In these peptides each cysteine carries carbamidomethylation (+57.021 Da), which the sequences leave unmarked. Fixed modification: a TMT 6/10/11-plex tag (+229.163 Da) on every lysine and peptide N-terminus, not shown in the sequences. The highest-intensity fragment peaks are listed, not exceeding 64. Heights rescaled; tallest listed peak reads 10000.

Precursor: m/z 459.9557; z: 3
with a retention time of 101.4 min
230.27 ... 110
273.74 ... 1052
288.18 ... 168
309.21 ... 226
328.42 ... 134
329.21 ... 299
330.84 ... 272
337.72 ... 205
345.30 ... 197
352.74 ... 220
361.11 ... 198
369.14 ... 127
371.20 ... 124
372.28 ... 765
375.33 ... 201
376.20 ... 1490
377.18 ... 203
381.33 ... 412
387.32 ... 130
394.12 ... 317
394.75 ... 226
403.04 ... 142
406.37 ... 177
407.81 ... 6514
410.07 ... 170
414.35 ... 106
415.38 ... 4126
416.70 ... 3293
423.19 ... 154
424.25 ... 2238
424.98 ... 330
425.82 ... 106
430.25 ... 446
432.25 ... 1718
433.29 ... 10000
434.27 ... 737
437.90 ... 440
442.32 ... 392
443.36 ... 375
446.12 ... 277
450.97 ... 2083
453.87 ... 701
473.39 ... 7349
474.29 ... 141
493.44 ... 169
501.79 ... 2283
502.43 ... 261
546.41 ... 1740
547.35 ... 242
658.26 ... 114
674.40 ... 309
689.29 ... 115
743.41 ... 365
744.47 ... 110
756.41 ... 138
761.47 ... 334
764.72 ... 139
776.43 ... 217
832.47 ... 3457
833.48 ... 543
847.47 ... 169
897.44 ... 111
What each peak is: y3^2 273.74 | y4^2 309.21 | b4^2 337.72 | y5^2 352.74 | b5-H2O^2 372.28 | y1 376.20 | y1 M+1 377.18 | b5^2 381.33 | b6-H2O^2 407.81 | y2-H2O 415.38 | b6^2 416.70 | b2-H2O 430.25 | y2 433.29 | y2 M+1 434.27 | b7^2 473.39 | b8^2 501.79 | y3 546.41 | y3 M+1 547.35 | b4 674.40 | b5-H2O 743.41 | b5-H2O M+1 744.47 | b5 761.47 | b6 832.47 | b6 M+1 833.48
Suggested sequence: SMLLSAIGK [very high]
Error: -1.0 ppm; Cleavages seen: 5 of 8; From protein: ATP-binding cassette sub-family F member 2 (ABCF2, Q9UG63); Residues: 125-133; Neutral mass: 1376.845 Da

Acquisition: The sample is from Homo sapiens. Sample details: fraction: 17. Proteins were digested with trypsin. The instrument in this experiment was Orbitrap Fusion Lumos; ions were fragmented by CID. The fragment scans are low resolution (about ±0.5 m/z).